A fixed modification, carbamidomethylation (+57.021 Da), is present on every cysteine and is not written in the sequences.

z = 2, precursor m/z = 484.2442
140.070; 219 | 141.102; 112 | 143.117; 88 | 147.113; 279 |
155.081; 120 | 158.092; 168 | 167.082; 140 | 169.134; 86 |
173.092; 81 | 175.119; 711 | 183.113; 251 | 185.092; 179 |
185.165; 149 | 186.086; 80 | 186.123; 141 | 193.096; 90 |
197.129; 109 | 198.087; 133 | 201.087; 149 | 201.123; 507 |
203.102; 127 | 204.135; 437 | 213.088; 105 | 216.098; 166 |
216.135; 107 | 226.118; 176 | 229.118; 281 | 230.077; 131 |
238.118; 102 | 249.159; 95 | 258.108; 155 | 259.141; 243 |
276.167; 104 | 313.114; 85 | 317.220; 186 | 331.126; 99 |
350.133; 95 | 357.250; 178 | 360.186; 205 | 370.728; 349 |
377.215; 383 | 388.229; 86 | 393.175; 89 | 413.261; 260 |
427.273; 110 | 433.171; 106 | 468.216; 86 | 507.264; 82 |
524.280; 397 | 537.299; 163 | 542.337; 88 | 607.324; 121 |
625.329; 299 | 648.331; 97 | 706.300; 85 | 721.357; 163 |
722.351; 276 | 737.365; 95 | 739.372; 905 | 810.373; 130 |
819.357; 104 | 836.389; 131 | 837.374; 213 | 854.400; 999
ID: IDNTFTTR (very high, 99%)
PTMs: none; Molecular formula: C41H66N12O15; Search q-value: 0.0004; Source protein: 40S ribosomal protein S4 (MMYC01_200788, A0A175WHN2); Location: 214-221; Species: Madurella mycetomatis
Explained peaks:
140.070; 219 = ? | 141.102; 112 = ? | 143.117; 88 = ? | 147.113; 279 = ? |
155.081; 120 = ? | 158.092; 168 = y1-NH3 | 167.082; 140 = ? | 169.134; 86 = ? |
173.092; 81 = ? | 175.119; 711 = y1 | 183.113; 251 = ? | 185.092; 179 = internal-TT-H2O |
185.165; 149 = ? | 186.086; 80 = ? | 186.123; 141 = ? | 193.096; 90 = ? |
197.129; 109 = ? | 198.087; 133 = internal-NT-H2O | 201.087; 149 = ? | 201.123; 507 = a2 |
203.102; 127 = internal-TT | 204.135; 437 = ? | 213.088; 105 = ? | 216.098; 166 = internal-NT |
216.135; 107 = ? | 226.118; 176 = ? | 229.118; 281 = b2 | 230.077; 131 = internal-DN |
238.118; 102 = ? | 249.159; 95 = ? | 258.108; 155 = ? | 259.141; 243 = y2-NH3 |
276.167; 104 = y2 | 313.114; 85 = internal-DNT-H2O | 317.220; 186 = ? | 331.126; 99 = internal-DNT |
350.133; 95 = ? | 357.250; 178 = ? | 360.186; 205 = y3-NH3 | 370.728; 349 = ? |
377.215; 383 = y3 | 388.229; 86 = ? | 393.175; 89 = ? | 413.261; 260 = ? |
427.273; 110 = ? | 433.171; 106 = ? | 468.216; 86 = ? | 507.264; 82 = ? |
524.280; 397 = y4 | 537.299; 163 = ? | 542.337; 88 = ? | 607.324; 121 = y5-H2O |
625.329; 299 = y5 | 648.331; 97 = ? | 706.300; 85 = ? | 721.357; 163 = y6-H2O |
722.351; 276 = y6-NH3 | 737.365; 95 = ? | 739.372; 905 = y6 | 810.373; 130 = ? |
819.357; 104 = ? | 836.389; 131 = y7-H2O | 837.374; 213 = y7-NH3 | 854.400; 999 = y7

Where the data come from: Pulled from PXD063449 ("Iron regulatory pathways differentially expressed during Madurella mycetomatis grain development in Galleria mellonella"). Taxon: Madurella mycetomatis. Conditions of this sample: strain: MM55; material: mycelia; treatment: iron limitation; time: 7 days; medium: iron-deplete yeast nitrogen base with glucose and glutamine, pH 6.5; extract: SDS lysate, FASP tryptic digest. The sample was digested using trypsin. For these measurements the instrument was Q Exactive and fragmentation was done by HCD.